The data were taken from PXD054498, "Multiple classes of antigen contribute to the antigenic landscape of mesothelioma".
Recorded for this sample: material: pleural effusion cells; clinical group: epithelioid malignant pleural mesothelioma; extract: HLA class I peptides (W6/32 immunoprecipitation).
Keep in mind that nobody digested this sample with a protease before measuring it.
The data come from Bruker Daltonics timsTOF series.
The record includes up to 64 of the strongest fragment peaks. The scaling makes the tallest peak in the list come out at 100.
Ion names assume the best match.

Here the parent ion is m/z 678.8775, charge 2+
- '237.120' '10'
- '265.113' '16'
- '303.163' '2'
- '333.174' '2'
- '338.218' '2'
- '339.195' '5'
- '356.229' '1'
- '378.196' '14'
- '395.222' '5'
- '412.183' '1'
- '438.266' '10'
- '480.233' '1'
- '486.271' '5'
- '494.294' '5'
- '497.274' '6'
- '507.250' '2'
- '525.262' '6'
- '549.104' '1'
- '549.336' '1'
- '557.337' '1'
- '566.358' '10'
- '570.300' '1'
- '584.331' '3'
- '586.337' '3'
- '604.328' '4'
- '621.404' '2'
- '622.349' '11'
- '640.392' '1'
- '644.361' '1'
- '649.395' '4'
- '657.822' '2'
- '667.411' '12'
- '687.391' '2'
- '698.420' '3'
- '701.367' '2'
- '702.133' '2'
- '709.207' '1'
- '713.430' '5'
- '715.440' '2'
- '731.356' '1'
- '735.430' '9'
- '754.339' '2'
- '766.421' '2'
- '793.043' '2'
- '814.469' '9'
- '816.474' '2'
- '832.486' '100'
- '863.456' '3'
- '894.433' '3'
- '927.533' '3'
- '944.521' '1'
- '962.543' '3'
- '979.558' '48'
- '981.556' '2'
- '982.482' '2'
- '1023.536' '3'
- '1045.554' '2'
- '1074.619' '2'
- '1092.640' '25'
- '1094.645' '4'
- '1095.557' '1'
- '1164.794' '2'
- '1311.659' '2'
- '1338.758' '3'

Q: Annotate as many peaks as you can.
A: 395.22 y3 +KTF, 494.29 y4 +V, 622.35 y5 +Q, 832.49 y7 +PI, 979.56 y8 +F, 1092.64 y9 +L, 265.11 b2 +TY, 378.20 b3 +L, 525.26 b4 +F, 735.43 b6 +PI, 863.46 b7 +Q, 962.54 b8 +V, 303.16 y5-NH3++, 814.47 y7-H2O, 1074.62 y9-H2O, 507.25 b4-H2O, 604.33 b5-H2O, 944.52 b8-H2O, 237.12 a2, 497.27 a4, 339.20 internal PIQ, 356.23 internal QVK, 438.27 internal PIQV, 486.27 internal FPIQ, 566.36 internal PIQVK, 667.41 internal PIQVKT

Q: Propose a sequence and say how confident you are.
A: TYLFPIQVKTF
Assignment confidence: 99%
Lower-ranked matches: n/a

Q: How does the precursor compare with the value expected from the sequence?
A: Taking 678.8817 as the calculated m/z, the error equals -6.2 ppm.

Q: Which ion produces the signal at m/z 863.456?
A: Assignment for m/z 863.456: b7, i.e. the first 7 residues (TYLFPIQ), charge 1+.

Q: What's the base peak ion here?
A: m/z 832.486 is assigned as y7, that is, the last 7 residues (PIQVKTF), charge 1+.

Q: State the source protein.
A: ATP-dependent RNA helicase DDX50 (DDX50, Q9BQ39), residues 158 to 168.